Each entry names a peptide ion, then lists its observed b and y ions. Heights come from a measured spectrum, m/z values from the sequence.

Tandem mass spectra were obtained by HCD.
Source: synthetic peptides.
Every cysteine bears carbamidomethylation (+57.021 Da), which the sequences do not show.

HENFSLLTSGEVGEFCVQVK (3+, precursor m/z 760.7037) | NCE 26
147.1128|0.180 <y1>;
246.1812|0.040 <y2>;
374.2398|0.120 <y3>;
421.2138|0.050 <b7²⁺>;
471.7376|0.160 <b8²⁺>;
473.3082|0.070 <y4>;
533.2735|0.100 <y9²⁺>;
608.2856|0.060 <b11²⁺>;
615.2521|0.060 <b5>;
633.3389|0.170 <y5>;
728.3362|0.260 <b6>;
780.4073|0.310 <y6>;
841.4203|0.420 <b7>;
909.4499|0.160 <y7>;
942.4680|0.200 <b8>;
966.4713|1.000 <y8>;
1029.5000|0.060 <b9>;
1065.5398|0.260 <y9>;
1194.5823|0.060 <y10>;
1215.5641|0.370 <b11>;
1251.6038|0.060 <y11>;
1338.6359|0.040 <y12>

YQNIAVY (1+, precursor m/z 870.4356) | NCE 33
182.0812|0.030 <y1>;
281.1496|0.030 <y2>;
292.1292|1.000 <b2>;
406.1721|0.860 <b3>;
519.2562|0.150 <b4>;
590.2933|0.090 <b5>;
689.3617|0.050 <b6>

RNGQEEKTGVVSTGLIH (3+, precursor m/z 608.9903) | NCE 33
156.0768|1.000 <y1>;
269.1608|0.200 <y2>;
271.1513|0.020 <b2>;
328.1728|0.020 <b3>;
382.2449|0.020 <y3>;
421.7094|0.010 <b7²⁺>;
439.2664|0.060 <y4>;
456.2314|0.090 <b4>;
472.2332|0.120 <b8²⁺>;
500.7440|0.080 <b9²⁺>;
540.3140|0.050 <y5>;
550.2782|0.060 <b10²⁺>;
585.2739|0.190 <b5>;
599.8124|0.040 <b11²⁺>;
627.3461|0.160 <y6>;
693.8522|0.020 <b13²⁺>;
714.3165|0.270 <b6>;
722.3630|0.040 <b14²⁺>;
726.4145|0.150 <y7>;
778.9050|0.030 <b15²⁺>;
835.4470|0.020 <b16²⁺>;
842.4115|0.150 <b7>;
882.5043|0.070 <y9>;
983.5520|0.050 <y10>;
1000.4807|0.020 <b9>;
1099.5491|0.020 <b10>

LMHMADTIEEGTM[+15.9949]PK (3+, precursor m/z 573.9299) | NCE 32
147.1128|0.250 <y1>;
244.1656|0.680 <y2>;
245.1318|0.020 <b2>;
275.1387|0.030 <y5²⁺>;
382.1907|0.270 <b3>;
391.2010|0.170 <y3>;
400.6751|0.120 <b7²⁺>;
457.2172|0.020 <b8²⁺>;
492.2487|0.180 <y4>;
513.2312|0.200 <b4>;
521.7385|0.020 <b9²⁺>;
549.2701|0.850 <y5>;
584.2683|0.160 <b5>;
678.3127|0.630 <y6>;
699.2953|0.350 <b6>;
800.3430|1.000 <b7>;
807.3553|0.880 <y7>;
913.4270|0.190 <b8>;
920.4393|0.050 <y8>;
1042.4696|0.100 <b9>

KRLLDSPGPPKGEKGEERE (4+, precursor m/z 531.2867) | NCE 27
313.7029|0.143 <b5²⁺>;
357.2189|0.286 <b6²⁺>;
419.2141|0.286 <y11³⁺>;
434.2560|0.143 <b8²⁺>;
470.5722|1.000 <y13³⁺>;
499.5828|0.428 <y14³⁺>;
579.7911|0.286 <y10²⁺>;
626.3984|0.286 <b5>;
628.3175|0.428 <y11²⁺>;
656.8282|0.571 <y12²⁺>;
705.3546|0.571 <y13²⁺>;
713.4304|0.286 <b6>;
748.8706|0.143 <y14²⁺>

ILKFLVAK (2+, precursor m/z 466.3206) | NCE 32
147.1128|0.220 <y1>;
218.1499|0.240 <y2>;
227.1754|0.170 <b2>;
317.2183|0.150 <y3>;
353.2365|0.220 <y6²⁺>;
355.2704|0.020 <b3>;
409.7786|0.260 <y7²⁺>;
430.3024|0.140 <y4>;
502.3388|0.070 <b4>;
577.3708|0.570 <y5>;
615.4229|0.040 <b5>;
705.4658|1.000 <y6>;
714.4913|0.040 <b6>;
785.5284|0.020 <b7>;
818.5499|0.420 <y7>

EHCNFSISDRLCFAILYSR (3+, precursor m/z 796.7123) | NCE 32
175.1190|0.170 <y1>;
262.1510|0.050 <y2>;
267.1088|0.400 <b2>;
425.2143|0.040 <y3>;
427.1394|0.130 <b3>;
538.2984|0.050 <y4>;
649.8555|0.280 <y10²⁺>;
651.3824|0.060 <y5>;
750.8850|0.170 <y12²⁺>;
807.4271|0.170 <y13²⁺>;
850.9431|0.380 <y14²⁺>;
869.4880|0.090 <y7>;
924.4773|0.280 <y15²⁺>;
981.4987|0.510 <y16²⁺>;
1029.5186|0.080 <y8>;
1061.5140|1.000 <y17²⁺>;
1142.6027|0.100 <y9>

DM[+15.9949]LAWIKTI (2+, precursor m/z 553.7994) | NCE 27
132.1019|0.210 <y1>;
233.1496|0.350 <y2>;
263.0696|1.000 <b2>;
361.2445|0.620 <y3>;
376.1537|0.550 <b3>;
447.1908|0.340 <b4>;
474.3286|0.210 <y4>;
488.2520|0.050 <b8²⁺>;
633.2701|0.240 <b5>;
660.4079|0.380 <y5>;
731.4450|0.420 <y6>;
746.3542|0.180 <b6>;
844.5291|0.410 <y7>;
975.4968|0.220 <b8>

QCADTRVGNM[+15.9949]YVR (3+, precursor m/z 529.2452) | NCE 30
175.1190|0.070 <y1>;
274.1874|0.030 <y2>;
289.0965|0.050 <b2>;
437.2507|0.060 <y3>;
475.1606|0.010 <b4>;
505.7636|0.080 <y8²⁺>;
556.2875|1.000 <y9²⁺>;
584.2861|0.020 <y4>;
613.8010|0.480 <y10²⁺>;
649.3195|0.720 <y11²⁺>;
698.3290|0.040 <y5>;
729.3348|0.140 <y12²⁺>;
755.3505|0.050 <y6>;
854.4189|0.020 <y7>

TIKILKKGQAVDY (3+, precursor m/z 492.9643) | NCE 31
182.0812|1.000 <y1>;
215.1390|0.150 <b2>;
297.1081|0.560 <y2>;
343.2340|0.060 <b3>;
456.3181|0.150 <b4>;
505.8397|0.040 <b9²⁺>;
567.8295|0.020 <y10²⁺>;
569.4021|0.060 <b5>;
590.8925|0.210 <b11²⁺>;
631.8770|0.130 <y11²⁺>;
648.4059|0.500 <b12²⁺>;
697.4971|0.010 <b6>;
780.3887|0.010 <y7>